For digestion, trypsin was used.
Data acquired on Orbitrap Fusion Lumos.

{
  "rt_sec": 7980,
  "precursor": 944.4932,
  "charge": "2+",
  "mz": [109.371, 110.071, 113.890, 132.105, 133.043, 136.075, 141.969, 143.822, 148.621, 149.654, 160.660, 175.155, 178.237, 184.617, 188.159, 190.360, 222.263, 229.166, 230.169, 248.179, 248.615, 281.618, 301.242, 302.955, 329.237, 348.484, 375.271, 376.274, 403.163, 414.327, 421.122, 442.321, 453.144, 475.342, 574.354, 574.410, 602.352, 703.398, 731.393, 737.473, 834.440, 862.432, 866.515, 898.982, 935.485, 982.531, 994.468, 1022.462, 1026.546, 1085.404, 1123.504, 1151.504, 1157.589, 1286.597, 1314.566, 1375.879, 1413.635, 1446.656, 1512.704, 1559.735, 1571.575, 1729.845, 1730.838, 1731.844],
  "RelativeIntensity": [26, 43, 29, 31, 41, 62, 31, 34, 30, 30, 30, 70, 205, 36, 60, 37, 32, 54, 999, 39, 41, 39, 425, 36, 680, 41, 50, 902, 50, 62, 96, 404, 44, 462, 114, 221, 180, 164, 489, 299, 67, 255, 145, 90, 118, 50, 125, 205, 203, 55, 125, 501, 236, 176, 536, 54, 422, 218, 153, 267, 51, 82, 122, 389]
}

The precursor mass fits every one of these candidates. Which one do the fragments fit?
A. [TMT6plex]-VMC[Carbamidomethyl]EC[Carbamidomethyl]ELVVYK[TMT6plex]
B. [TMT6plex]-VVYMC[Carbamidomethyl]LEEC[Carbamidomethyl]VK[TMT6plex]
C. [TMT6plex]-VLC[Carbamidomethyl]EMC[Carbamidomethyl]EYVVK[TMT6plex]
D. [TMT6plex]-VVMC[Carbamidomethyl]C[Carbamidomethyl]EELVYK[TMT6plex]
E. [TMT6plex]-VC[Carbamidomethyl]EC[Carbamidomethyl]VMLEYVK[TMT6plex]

C, which is [TMT6plex]-VLC[Carbamidomethyl]EMC[Carbamidomethyl]EYVVK[TMT6plex]. How many b and y ions match? 6 for A, 6 for B, 19 for C, 4 for D and 6 for E.

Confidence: 99%
Assignments:
133.043: immonium C(cam)
136.075: immonium Y
230.169: intact tag
301.242: a1
329.237: b1
376.274: y1
403.163: int(LC[Carbamidomethyl]E)
414.327: a2
421.122: int(C[Carbamidomethyl]EM)
442.321: b2
453.144: int(C[Carbamidomethyl]EY)
475.342: y2
574.354: a3
574.410: y3
602.352: b3
703.398: a4
731.393: b4
737.473: y4
834.440: a5
862.432: b5
866.515: y5
935.485: parent-H2O 2+
994.468: a6
1022.462: b6
1026.546: y6
1123.504: a7
1151.504: b7
1157.589: y7
1314.566: b8
1413.635: b9
1446.656: y9
1512.704: b10
1559.735: y10